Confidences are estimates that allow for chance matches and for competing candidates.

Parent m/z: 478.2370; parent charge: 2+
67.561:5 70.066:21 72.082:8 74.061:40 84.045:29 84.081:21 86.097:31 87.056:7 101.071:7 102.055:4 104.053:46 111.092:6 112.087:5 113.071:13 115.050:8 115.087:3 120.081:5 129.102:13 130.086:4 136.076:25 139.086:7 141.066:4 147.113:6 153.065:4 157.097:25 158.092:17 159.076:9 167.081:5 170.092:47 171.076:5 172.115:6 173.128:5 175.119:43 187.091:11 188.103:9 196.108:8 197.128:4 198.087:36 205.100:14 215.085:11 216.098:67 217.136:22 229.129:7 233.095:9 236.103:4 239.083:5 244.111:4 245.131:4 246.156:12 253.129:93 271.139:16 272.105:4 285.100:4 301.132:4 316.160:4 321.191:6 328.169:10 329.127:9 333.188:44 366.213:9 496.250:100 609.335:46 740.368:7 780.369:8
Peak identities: 175.12 = y1, 246.16 = y2, 333.19 = y3, 496.25 = y4, 609.34 = y5, 740.37 = y6, 115.05 = b2, 216.10 = b3, 158.09 = y1-NH3, 229.13 = y2-NH3, 316.16 = y3-NH3, 198.09 = b3-H2O, 329.13 = b4-H2O, 87.06 = a2, 188.10 = a3, 141.07 = int. GT-H2O, 159.08 = int. GT, 205.10 = int. TM-CO, 215.09 = int. TM-H2O, 217.14 = int. ML-CO, 233.10 = int. TM, 245.13 = int. ML, 74.06 = T immonium, 86.10 = L/I immonium, 104.05 = M immonium, 112.09 = R-NH3 immonium, 136.08 = Y immonium
Proposed sequence: GGTMLYSAR
Estimated confidence: very high
Chemical formula: C40H66N12O13S; Error: +0.2 ppm; Explained intensity: 59%; Backbone bonds with an ion: 7 of 8; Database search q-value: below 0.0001; From protein: ATP-dependent 6-phosphofructokinase (pfkA, A0A0B6AL25); Position in protein: 64-72; Protein's organism: Priestia megaterium

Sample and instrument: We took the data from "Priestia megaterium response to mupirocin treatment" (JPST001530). The sample material stems from Priestia megaterium NBRC 15308 = ATCC 14581. Proteomic analysis of Priestia megaterium cells on a Q Exactive mass spectrometer. Protease used: trypsin. The instrument in this experiment was Q Exactive.